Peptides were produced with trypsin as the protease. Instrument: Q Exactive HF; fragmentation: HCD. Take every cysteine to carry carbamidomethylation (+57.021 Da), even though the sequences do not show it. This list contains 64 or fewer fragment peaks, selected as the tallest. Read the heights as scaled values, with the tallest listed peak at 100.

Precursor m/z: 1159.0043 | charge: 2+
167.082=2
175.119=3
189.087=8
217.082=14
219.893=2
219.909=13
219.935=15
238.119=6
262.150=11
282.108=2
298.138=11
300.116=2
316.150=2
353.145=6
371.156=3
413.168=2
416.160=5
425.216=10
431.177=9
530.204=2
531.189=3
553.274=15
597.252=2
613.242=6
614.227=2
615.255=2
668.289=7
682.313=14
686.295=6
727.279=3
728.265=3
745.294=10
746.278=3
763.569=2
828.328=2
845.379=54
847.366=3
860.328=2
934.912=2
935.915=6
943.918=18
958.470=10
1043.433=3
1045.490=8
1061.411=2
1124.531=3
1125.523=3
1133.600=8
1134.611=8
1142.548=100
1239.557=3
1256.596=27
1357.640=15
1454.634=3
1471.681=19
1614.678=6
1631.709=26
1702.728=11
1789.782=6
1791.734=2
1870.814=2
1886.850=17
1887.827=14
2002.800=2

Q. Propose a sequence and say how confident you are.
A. DTVDPSACNTNPSIYEQYSR
ID confidence: 99%

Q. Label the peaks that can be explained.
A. y1+ 175.119; a2+ 189.087; b2+ 217.082; y2+ 262.150; b3-H2O+ 298.138; b3+ 316.150; int(DPSA) 371.156; b4-H2O+ 413.168; int(PSAC) 416.160; y3+ 425.216; b4+ 431.177; int(PSACN) 530.204; y4+ 553.274; b6-H2O+ 597.252; b6+ 615.255; b7-H2O+ 668.289; y5+ 682.313; b7+ 686.295; b8-H2O+ 828.328; y6+ 845.379; y16-H2O++ 934.912; y16++ 943.918; y7+ 958.470; y8+ 1045.490; b10+ 1061.411; y9-H2O+ 1124.531; y9-NH3+ 1125.523; y9+ 1142.548; y10-NH3+ 1239.557; y10+ 1256.596; y11+ 1357.640; b14-H2O+ 1454.634; y12+ 1471.681; y13-NH3+ 1614.678; y13+ 1631.709; y14+ 1702.728; y15+ 1789.782; y16+ 1886.850

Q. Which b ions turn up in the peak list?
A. b2, b3, b4, b6, b7 and b10.